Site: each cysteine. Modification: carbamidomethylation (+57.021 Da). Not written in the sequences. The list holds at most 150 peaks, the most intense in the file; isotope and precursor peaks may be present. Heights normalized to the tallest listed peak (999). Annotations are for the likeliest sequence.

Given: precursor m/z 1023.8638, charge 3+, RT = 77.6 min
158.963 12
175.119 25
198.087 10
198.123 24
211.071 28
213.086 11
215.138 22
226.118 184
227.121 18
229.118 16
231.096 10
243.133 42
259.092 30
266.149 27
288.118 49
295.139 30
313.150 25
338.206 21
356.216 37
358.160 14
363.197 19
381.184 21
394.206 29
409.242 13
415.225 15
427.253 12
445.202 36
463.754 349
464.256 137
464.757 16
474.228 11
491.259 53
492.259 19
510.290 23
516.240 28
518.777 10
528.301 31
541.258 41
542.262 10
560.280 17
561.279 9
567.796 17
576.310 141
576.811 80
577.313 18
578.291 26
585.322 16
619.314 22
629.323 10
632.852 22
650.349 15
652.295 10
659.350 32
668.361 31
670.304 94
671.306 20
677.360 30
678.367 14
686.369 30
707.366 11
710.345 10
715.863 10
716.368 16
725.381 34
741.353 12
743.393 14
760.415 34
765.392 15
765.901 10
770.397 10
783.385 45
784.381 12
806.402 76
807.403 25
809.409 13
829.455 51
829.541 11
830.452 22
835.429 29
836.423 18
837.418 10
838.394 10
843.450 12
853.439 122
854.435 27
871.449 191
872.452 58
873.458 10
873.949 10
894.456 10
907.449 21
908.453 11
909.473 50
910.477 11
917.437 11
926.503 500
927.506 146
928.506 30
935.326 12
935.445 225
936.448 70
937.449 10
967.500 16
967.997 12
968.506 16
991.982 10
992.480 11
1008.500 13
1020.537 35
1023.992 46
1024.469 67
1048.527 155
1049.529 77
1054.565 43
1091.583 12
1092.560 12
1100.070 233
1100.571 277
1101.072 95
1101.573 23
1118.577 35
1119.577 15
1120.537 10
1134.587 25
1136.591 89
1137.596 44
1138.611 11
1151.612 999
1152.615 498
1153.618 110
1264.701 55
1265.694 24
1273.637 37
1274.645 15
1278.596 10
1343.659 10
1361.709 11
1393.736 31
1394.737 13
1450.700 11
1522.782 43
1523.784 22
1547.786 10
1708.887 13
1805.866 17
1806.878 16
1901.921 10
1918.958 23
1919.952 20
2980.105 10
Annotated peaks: 1151.612 is y10, 926.503 is y8, 1152.615 is y10+i, 463.754 is y8^2, 1100.571 is y20^2+i, 1100.070 is y20^2, 871.449 is b9, 226.118 is internal-QP, 1048.527 is b11-17, 927.506 is y8+i, 576.310 is y10^2, 464.256 is y8^2+i, 853.439 is b9-18, 1153.618 is y10+2i, 1101.072 is y20^2+2i, 670.304 is internal-PQSVEE, 1136.591 is b12, 576.811 is y10^2+i, 1049.529 is b11-17+i, 872.452 is b9+i, 1264.701 is y11, 491.259 is y4, 829.455 is y7, 909.473 is y8-17, 1137.596 is b12+i, 1054.565 is y9, 1522.782 is y13, 243.133 is b2, 541.258 is internal-PQSVE, 356.216 is b3, 445.202 is internal-QQST, 1118.577 is b12-18, 725.381 is b8-18, 668.361 is b7-18, 528.301 is b5, 1393.736 is y12, 928.506 is y8+2i, 295.139 is internal-PQS-18, 259.092 is internal-EE, 686.369 is b7, 394.206 is internal-QPPA, 266.149 is internal-PPA, 854.435 is b9-18+i, 578.291 is internal-PPAPQS, 175.119 is y1, 313.150 is internal-PQS, 1134.587 is y10-17, 1265.694 is y11+i, 198.123 is internal-QP-28, 1101.573 is y20^2+3i, 1918.958 is b19, 510.290 is b5-18, 1523.784 is y13+i, 619.314 is y5, 215.138 is a2, 830.452 is y7+i, 632.852 is y11^2, 338.206 is b3-18, 1919.952 is b19+i, 671.306 is internal-PQSVEE+i, 492.259 is y4+i, 363.197 is y3, 227.121 is internal-QP+i, 577.313 is y10^2+2i, 567.796 is y10-17^2, 967.500 is y17^2, 968.506 is y17^2+2i, 229.118 is internal-VE, 464.757 is y8^2+2i, 585.322 is b6, 1119.577 is b12-18+i, 415.225 is y7^2, 743.393 is b8, 358.160 is internal-VEE, 1394.737 is y12+i, 409.242 is b4-18, 1708.887 is y15, 427.253 is b4, 967.997 is y17^2+i, 843.450 is a9, 474.228 is y4-17, 910.477 is y8-17+i, 1361.709 is b14, 518.777 is y9-18^2, 1547.786 is b16, 231.096 is internal-EE-28, 542.262 is internal-PQSVE+i, 873.458 is b9+2i
Proposed sequence: ELLATGTGQPPAPQSVEEIPQPPLQQSTR
Conf.: firm
Alternatives: none close
Precursor error: -2.7 ppm
Cleavages seen: 21 of 28
Protein's organism: Nitrososphaera viennensis

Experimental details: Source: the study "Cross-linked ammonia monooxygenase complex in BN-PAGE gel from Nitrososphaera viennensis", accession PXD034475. Origin (species): Nitrososphaera viennensis EN76. Membranes from ultracentrifugation, DDM extraction, BN-PAGE; AMO band cut and cross-linked in-gel with DSSO, trypsin digestion; nano-LC (UltiMate 3000 RSLC) on Q Exactive HF-X, with or without FAIMS at CV -40/-55/-70 V. Sample conditions: strain: EN76; material: membrane protein complex (ammonia monooxygenase band); treatment: DSSO cross-linking; medium: freshwater medium with ammonium chloride and pyruvate, continuous culture; extract: DDM membrane extract, BN-PAGE band 7. The digesting enzyme was trypsin. The technique used to fragment the peptides was HCD.